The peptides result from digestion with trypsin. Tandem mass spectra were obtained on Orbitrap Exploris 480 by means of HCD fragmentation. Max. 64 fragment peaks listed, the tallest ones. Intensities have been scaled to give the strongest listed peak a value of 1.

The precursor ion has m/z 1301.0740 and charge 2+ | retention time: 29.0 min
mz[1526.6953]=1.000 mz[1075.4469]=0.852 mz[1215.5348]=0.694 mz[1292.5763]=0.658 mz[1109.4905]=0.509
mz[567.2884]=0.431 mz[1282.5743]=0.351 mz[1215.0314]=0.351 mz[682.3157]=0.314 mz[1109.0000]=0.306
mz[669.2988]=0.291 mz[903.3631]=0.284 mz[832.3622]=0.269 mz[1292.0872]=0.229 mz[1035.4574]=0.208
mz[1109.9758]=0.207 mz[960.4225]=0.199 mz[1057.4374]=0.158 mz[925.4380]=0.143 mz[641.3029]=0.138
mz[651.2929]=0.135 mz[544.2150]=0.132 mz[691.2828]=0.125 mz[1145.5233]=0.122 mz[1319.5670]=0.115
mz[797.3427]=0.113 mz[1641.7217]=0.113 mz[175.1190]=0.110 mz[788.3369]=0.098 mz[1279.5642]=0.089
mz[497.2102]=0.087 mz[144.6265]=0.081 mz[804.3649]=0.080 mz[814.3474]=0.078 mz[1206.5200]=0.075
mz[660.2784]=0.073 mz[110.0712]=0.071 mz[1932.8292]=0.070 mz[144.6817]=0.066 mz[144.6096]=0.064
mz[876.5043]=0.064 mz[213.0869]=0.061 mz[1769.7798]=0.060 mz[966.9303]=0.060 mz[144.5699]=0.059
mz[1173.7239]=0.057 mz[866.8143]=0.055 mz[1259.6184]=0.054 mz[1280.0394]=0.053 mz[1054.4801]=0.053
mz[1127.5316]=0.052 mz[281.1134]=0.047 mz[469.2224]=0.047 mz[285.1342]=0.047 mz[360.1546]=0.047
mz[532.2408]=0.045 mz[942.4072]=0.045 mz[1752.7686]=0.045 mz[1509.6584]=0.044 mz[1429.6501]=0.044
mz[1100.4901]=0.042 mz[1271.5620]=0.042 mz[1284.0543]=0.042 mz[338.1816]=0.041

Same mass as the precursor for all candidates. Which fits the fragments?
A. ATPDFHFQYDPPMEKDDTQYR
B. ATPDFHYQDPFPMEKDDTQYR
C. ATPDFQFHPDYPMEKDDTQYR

Which one? B, ATPDFHYQDPFPMEKDDTQYR. Looking at matched b and y ions, we get 18 for A, 22 for B and 15 for C.

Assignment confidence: firm
Peak annotations: 110.0712 immonium H, 175.1190 y1+, 213.0869 int. PD, 285.1342 int. FH, 338.1816 y2+, 360.1546 int. PDF, 532.2408 b5+, 544.2150 int. HYQD, 567.2884 y4+, 641.3029 a6+, 651.2929 b6-H2O+, 660.2784 int. PDFHY, 669.2988 b6+, 682.3157 y5+, 788.3369 int. PDFHYQ, 797.3427 y6+, 804.3649 a7+, 814.3474 b7-H2O+, 832.3622 b7+, 925.4380 y7+, 942.4072 b8-H2O+, 960.4225 b8+, 966.9303 y15++, 1035.4574 y16++, 1054.4801 y8+, 1057.4374 b9-H2O+, 1075.4469 b9+, 1206.5200 y19-NH3++, 1215.0314 y19++, 1215.5348 y19++ iso1, 1282.5743 y10+, 1319.5670 b11+, 1429.6501 y11+, 1509.6584 y12-NH3+, 1526.6953 y12+, 1641.7217 y13+, 1752.7686 y14-NH3+, 1769.7798 y14+, 1932.8292 y15+